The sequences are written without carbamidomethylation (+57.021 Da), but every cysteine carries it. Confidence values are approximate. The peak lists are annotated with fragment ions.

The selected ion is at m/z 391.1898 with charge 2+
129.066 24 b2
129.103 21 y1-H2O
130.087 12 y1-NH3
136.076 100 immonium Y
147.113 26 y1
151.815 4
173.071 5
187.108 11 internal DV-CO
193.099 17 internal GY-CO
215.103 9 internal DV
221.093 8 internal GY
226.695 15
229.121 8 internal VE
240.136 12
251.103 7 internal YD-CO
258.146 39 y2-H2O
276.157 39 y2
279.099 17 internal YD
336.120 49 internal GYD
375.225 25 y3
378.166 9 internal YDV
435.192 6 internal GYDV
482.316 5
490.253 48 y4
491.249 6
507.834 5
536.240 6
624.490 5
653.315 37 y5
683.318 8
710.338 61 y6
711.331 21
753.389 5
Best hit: AGYDVEK (confidence 99%)
Modifications: none | Monoisotopic mass: 780.3654 Da | Intensity explained: 86% | Cleavages seen: 6 of 6 | Neutral mass: 780.365 Da

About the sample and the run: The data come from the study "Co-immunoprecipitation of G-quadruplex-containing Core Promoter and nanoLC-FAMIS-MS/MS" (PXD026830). Source species: Homo sapiens. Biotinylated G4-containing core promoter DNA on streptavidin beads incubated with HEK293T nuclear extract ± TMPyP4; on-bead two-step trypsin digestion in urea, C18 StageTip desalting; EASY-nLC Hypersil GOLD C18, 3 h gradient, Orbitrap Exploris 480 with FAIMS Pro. The enzyme used for digestion was trypsin. Setup: Orbitrap Exploris 480, HCD.